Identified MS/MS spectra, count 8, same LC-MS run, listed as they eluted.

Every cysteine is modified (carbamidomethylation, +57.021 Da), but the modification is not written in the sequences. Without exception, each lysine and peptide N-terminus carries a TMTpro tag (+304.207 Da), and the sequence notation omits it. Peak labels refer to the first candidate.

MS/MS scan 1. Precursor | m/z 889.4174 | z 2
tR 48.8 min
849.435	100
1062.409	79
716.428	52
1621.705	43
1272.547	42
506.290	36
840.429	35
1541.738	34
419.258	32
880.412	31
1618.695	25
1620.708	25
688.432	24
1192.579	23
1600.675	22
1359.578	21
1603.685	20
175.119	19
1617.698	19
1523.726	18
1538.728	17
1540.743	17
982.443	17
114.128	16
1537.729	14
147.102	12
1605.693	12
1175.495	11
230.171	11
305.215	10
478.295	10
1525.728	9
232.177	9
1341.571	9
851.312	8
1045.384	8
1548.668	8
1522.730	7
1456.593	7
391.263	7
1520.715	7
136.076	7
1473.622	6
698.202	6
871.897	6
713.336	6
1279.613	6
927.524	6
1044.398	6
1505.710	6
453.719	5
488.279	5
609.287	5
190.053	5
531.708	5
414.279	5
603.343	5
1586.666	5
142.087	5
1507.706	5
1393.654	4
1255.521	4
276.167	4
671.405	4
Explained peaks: y1+ +R at 175.12, y2+ +T at 276.17, y6+ at 851.31, y8+ +PN at 1062.41, y8++ at 531.71, y9+ +L at 1175.50, y10+ +P at 1272.55, y11+ +S at 1359.58, b1+ +N at 419.26, b2+ +S at 506.29, b3+ +P at 603.34, b4+ +L at 716.43, b6+ +PN at 927.52, y8-H2O+ at 1044.40, y8-NH3+ at 1045.38, y10-NH3+ at 1255.52, y11-H2O+ at 1341.57, b2-H2O+ at 488.28, a1+ at 391.26, a2+ at 478.30, a4+ at 688.43, parent-H3PO4++ at 840.43, parent-H2O++ at 880.41, Y immonium at 136.08, whole tag at 305.22
Proposed sequence: NSPLPNCTY(+79.97)ATR (firm)
Share of listed intensity explained: 46%
Source protein: Tight junction-associated protein 1 (TJAP1, Q5JTD0)

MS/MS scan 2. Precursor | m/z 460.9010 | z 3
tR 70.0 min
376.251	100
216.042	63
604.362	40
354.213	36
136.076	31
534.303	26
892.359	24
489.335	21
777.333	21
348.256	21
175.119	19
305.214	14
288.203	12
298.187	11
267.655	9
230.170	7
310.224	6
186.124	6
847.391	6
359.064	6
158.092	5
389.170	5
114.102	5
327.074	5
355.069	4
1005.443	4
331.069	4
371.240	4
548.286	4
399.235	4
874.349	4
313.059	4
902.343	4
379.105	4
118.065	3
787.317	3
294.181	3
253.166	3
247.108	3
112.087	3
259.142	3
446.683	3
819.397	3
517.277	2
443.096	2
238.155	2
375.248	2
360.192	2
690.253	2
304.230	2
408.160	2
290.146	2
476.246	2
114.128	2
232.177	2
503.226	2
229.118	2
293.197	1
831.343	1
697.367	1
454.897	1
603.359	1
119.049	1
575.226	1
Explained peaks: y1+ +R at 175.12, y4+ +FEP at 548.29, y6+ +Y(+79.97)T at 892.36, y6++ at 446.68, y7+ +L at 1005.44, y7++ at 503.23, b1+ +A at 376.25, b2+ +L at 489.34, y1-NH3+ at 158.09, y6-H2O+ at 874.35, a1+ at 348.26, parent-H2O+++ at 454.90, R-NH3 immonium at 112.09, Y immonium at 136.08, Y(ph) immonium at 216.04, whole tag at 305.21
Proposed sequence: ALY(+79.97)TFEPR (good)
Share of listed intensity explained: 53%
Source protein: Osteoclast-stimulating factor 1 (OSTF1, Q92882)

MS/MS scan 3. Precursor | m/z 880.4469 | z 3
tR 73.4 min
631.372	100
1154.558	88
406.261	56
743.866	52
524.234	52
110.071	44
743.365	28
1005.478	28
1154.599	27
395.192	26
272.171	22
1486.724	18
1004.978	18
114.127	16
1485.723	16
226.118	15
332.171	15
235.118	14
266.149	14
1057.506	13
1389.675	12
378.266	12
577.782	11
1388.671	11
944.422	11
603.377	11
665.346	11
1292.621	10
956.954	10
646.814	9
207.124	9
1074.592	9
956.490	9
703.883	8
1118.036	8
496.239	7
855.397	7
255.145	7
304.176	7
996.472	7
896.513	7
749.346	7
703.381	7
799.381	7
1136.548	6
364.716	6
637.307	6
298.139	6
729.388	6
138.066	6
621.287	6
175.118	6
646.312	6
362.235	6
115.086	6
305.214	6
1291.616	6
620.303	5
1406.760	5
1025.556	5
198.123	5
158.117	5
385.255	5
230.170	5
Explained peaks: y1+ +R at 175.12, y2+ +P at 272.17, y3+ +L at 385.26, y7+ at 944.42, y8+ +L at 1057.51, y9+ +P at 1154.56, y9++ at 577.78, y10+ +H at 1291.62, y10++ at 646.31, y11+ +P at 1388.67, y12+ +P at 1485.72, y12++ at 743.37, y17++ at 1004.98, b1+ +T at 406.26, b3+ +PQ at 631.37, b6+ +PPA at 896.51, b7+ +E at 1025.56, b8+ +E at 1154.60, y2-NH3+ at 255.15, y9-H2O+ at 1136.55, y10-H2O++ at 637.31, y17-NH3++ at 996.47, a1+ at 378.27, a3+ at 603.38, internal-PQ-CO at 198.12, internal-PH-CO at 207.12, internal-PQ at 226.12, internal-PH at 235.12, internal-PPA at 266.15, internal-PAE at 298.14, internal-PPH at 332.17, internal-PPAE at 395.19, internal-PPAEE at 524.23, internal-PQPPAE at 620.30, internal-PPAEEP at 621.29, H immonium at 110.07, whole tag at 305.21, y17++ M+1 at 1005.48, y11+ M+1 at 1389.68, y12+ M+1 at 1486.72
Proposed sequence: TPQPPAEEPPHPLTY(+79.97)SQLPR (firm)
Share of listed intensity explained: 77%
Source protein: Caskin-2 (CASKIN2, Q8WXE0)

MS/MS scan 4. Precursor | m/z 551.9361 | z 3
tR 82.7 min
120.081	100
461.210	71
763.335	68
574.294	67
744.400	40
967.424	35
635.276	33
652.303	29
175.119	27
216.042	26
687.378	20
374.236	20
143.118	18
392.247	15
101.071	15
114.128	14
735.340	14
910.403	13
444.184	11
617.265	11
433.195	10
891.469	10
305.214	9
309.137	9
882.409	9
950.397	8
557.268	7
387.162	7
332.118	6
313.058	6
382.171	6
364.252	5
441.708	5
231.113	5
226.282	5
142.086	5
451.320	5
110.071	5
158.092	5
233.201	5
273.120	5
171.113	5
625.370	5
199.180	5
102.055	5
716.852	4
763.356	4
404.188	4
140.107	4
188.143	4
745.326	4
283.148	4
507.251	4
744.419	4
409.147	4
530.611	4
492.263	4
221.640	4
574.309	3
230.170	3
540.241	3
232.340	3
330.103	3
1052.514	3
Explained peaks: y1+ +R at 175.12, y3+ +ND at 404.19, y4+ +G at 461.21, y5+ +I at 574.29, y6+ +I at 687.38, y7+ +G at 744.40, y8+ +F at 891.47, b1+ +S at 392.25, b2+ +Y(+79.97) at 635.28, b3+ +Q at 763.34, b4+ +F at 910.40, b5+ +G at 967.42, y1-NH3+ at 158.09, y2-NH3+ at 273.12, y3-NH3+ at 387.16, y4-NH3+ at 444.18, y5-NH3+ at 557.27, b2-H2O+ at 617.27, b3-H2O+ at 745.33, b5-NH3+ at 950.40, a1+ at 364.25, a3+ at 735.34, a4+ at 882.41, internal-GI-CO at 143.12, internal-GI at 171.11, Q immonium at 101.07, F immonium at 120.08, Y(ph) immonium at 216.04, whole tag at 305.21
Proposed sequence: SY(+79.97)QFGIIGNDR (firm)
Share of listed intensity explained: 76%
Source protein: 182 kDa tankyrase-1-binding protein (TNKS1BP1, Q9C0C2)

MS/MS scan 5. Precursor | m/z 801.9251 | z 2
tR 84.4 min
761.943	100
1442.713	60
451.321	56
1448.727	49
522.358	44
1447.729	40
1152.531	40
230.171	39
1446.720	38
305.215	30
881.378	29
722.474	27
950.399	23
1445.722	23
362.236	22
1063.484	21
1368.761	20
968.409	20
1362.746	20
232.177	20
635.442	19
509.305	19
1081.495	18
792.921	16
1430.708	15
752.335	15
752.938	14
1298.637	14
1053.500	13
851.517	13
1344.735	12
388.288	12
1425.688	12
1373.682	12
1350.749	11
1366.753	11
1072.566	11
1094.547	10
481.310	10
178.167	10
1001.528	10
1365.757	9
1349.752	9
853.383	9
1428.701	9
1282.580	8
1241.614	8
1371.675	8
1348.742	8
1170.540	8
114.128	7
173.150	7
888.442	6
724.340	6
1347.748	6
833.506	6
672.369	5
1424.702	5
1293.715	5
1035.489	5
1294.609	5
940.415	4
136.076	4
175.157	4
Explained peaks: y1+ +K at 451.32, y2+ +A at 522.36, y3+ +L at 635.44, y4+ +S at 722.47, y5+ +E at 851.52, y6+ +Y(+79.97) at 1094.55, y7+ +F at 1241.61, b1+ +G at 362.24, b2+ +F at 509.31, b3+ +Y(+79.97) at 752.34, b4+ +E at 881.38, b5+ +S at 968.41, b6+ +L at 1081.50, b7+ +A at 1152.53, y5-H2O+ at 833.51, b5-H2O+ at 950.40, b6-H2O+ at 1063.48, a2+ at 481.31, a3+ at 724.34, a4+ at 853.38, a5+ at 940.42, a6+ at 1053.50, parent-H3PO4++ at 752.94, parent-H2O++ at 792.92, Y immonium at 136.08, whole tag at 305.22
Proposed sequence: GFY(+79.97)ESLAK (firm)
Share of listed intensity explained: 43%
Source protein: Pleckstrin homology domain-containing family A member 1 (PLEKHA1, Q9HB21)

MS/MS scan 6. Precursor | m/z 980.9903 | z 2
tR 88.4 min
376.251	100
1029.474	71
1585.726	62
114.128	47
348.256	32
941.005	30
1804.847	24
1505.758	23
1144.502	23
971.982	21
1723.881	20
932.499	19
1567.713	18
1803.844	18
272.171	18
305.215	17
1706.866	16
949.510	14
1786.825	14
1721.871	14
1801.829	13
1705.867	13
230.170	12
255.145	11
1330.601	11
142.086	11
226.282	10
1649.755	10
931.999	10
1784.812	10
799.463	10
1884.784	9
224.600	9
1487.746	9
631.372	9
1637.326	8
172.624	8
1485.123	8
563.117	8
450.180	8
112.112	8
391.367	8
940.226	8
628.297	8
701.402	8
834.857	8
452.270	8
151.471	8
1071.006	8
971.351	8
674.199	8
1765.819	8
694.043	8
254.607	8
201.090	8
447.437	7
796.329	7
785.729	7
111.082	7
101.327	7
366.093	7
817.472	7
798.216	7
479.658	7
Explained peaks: y2+ +PR at 272.17, y8+ at 1029.47, y9+ +D at 1144.50, y11+ +SV at 1330.60, y14+ +PSA at 1585.73, b1+ +A at 376.25, b4+ +PSA at 631.37, b6+ +SV at 817.47, b7+ +D at 932.50, y2-NH3+ at 255.15, y14-H2O+ at 1567.71, b6-H2O+ at 799.46, a1+ at 348.26, parent-H3PO4++ at 932.00, parent-H2O++ at 971.98, whole tag at 305.22
Proposed sequence: APSASVDSSLY(+79.97)NLPR (good)
Share of listed intensity explained: 45%
Source protein: GRB2-associated-binding protein 1 (GAB1, Q13480)

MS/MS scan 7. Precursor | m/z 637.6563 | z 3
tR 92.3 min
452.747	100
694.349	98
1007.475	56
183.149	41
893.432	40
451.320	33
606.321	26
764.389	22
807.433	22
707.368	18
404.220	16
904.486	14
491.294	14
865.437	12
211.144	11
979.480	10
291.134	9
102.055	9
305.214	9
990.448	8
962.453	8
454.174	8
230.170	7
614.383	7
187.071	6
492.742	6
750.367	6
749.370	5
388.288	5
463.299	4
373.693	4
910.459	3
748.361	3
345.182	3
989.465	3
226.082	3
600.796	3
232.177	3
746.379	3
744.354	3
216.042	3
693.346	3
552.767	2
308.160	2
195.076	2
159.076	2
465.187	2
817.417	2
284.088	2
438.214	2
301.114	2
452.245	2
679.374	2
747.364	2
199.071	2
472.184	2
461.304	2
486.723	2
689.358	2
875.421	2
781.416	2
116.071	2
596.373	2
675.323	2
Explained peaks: y1+ +K at 451.32, y2+ +Y(+79.97) at 694.35, y3+ +I at 807.43, y3++ at 404.22, y4+ +P at 904.49, y4++ at 452.75, b1+ +W at 491.29, b2+ +D at 606.32, b3+ +T at 707.37, b4+ +G at 764.39, b5+ +E at 893.43, b6+ +N at 1007.48, b3-H2O+ at 689.36, b4-H2O+ at 746.38, b5-H2O+ at 875.42, b6-H2O+ at 989.47, b6-NH3+ at 990.45, a1+ at 463.30, a3+ at 679.37, a5+ at 865.44, a6+ at 979.48, internal-TG at 159.08, internal-PI-CO at 183.15, internal-GE at 187.07, internal-PI at 211.14, internal-GEN at 301.11, internal-PIY(+79.97) at 454.17, E immonium at 102.06, Y(ph) immonium at 216.04, whole tag at 305.21
Proposed sequence: WDTGENPIY(+79.97)K (firm)
Share of listed intensity explained: 84%
Source protein: Integrin beta-1 (ITGB1, P05556)

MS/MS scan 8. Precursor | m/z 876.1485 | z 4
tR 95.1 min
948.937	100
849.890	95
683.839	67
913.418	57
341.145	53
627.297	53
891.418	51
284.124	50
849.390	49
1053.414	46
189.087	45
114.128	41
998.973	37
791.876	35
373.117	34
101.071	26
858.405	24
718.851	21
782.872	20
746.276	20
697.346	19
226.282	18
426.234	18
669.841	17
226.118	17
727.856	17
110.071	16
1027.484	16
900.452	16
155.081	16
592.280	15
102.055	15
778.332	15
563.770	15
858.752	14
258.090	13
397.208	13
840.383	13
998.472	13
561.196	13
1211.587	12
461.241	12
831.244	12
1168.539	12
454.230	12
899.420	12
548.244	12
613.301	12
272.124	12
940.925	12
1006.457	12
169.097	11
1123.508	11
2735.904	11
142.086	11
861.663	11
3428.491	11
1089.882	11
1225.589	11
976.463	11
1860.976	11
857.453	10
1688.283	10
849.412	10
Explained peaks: y10+ at 1053.41, b1+ +Y(+79.97) at 548.24, b3+ +TE at 778.33, b4+ +L at 891.42, b8++ at 627.30, b9++ +I at 683.84, b11++ +SE at 791.88, b12++ +D at 849.39, b13++ +Q at 913.42, b14++ +A at 948.94, b15++ +V at 998.47, b19++ at 1168.54, y1-H2O+ at 102.06, y2-H2O+ at 189.09, b11-H2O++ at 782.87, b12-H2O++ at 840.38, internal-GP at 155.08, internal-PA at 169.10, internal-GPA at 226.12, internal-PC at 258.09, internal-PAD at 284.12, internal-GPAD at 341.15, internal-PCD at 373.12, internal-PADI at 397.21, internal-PCDST at 561.20, Q immonium at 101.07, H immonium at 110.07, b12++ M+1 at 849.89
Proposed sequence: Y(+79.97)TELPHGAISEDQAVGPADIPCDSTGQTST (good)
Share of listed intensity explained: 64%
Source protein: dCTP pyrophosphatase 1 (DCTPP1, Q9H773)

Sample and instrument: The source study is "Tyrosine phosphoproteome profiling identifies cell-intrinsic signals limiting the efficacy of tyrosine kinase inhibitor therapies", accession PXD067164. The sample comes from Homo sapiens. Urea lysis, reduction/alkylation, trypsin digestion, C18 desalting, TMTpro labelling and pooling, anti-phosphotyrosine (4G10, PT-66) immunoprecipitation plus Fe-NTA enrichment; 140-min C18 nanoLC gradient, DDA on Orbitrap Exploris 480. Recorded for this sample: material: cultured cancer cells; medium: RPMI-1640 with 10% FBS; extract: phosphotyrosine peptide immunoprecipitation then Fe-NTA enrichment. Peptides were produced with trypsin as the protease. Tandem mass spectra were obtained on Orbitrap Exploris 480 by means of HCD fragmentation.